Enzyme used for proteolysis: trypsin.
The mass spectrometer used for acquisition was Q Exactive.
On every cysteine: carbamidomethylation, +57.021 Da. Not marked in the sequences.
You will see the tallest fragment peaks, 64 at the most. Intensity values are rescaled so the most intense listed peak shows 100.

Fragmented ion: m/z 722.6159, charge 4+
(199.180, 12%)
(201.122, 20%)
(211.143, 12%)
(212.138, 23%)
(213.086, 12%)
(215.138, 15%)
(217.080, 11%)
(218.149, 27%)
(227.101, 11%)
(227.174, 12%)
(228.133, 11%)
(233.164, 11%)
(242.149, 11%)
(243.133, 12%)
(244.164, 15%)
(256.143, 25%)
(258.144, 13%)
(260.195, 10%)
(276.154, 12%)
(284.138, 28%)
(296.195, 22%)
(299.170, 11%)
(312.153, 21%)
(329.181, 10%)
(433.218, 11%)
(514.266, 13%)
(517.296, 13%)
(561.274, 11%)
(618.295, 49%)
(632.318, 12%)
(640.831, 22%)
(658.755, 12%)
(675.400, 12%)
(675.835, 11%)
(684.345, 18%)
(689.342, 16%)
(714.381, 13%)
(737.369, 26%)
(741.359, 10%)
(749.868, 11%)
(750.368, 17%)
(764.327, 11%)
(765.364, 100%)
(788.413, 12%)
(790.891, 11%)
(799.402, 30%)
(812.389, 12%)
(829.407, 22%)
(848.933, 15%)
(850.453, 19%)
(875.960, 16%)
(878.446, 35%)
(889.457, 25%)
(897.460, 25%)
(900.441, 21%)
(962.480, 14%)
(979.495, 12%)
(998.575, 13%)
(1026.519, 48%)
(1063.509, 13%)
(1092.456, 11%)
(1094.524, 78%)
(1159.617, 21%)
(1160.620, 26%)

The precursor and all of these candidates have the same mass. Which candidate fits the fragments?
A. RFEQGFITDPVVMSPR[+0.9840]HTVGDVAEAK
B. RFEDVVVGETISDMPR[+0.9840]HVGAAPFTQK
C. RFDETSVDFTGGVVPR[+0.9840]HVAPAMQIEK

The answer is A. How many b and y ions match? 20 for A, 3 for B and 3 for C.

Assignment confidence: 0.90
Assignments:
201.122  y2-17
213.086  int(DP)
215.138  int(IT)
217.080  int(TD)
218.149  y2
258.144  int(TVG)
296.195  int(PVV)
312.153  int(DPV)
329.181  y3-18
433.218  b3
514.266  int(PVVMS)
517.296  y5
561.274  b4
618.295  b5
632.318  y6
640.831  y12(2+)
675.835  y13-17(2+)
684.345  y13(2+)
689.342  y7
737.369  a6
741.359  y14-17(2+)
749.868  y14(2+)
750.368  y14(2+) isotope
765.364  b6
788.413  y8
790.891  y15-17(2+)
799.402  y15(2+)
848.933  y16(2+)
850.453  a7
878.446  b7
889.457  y9
897.460  y17(2+)
979.495  b8
1026.519  y10
1094.524  b9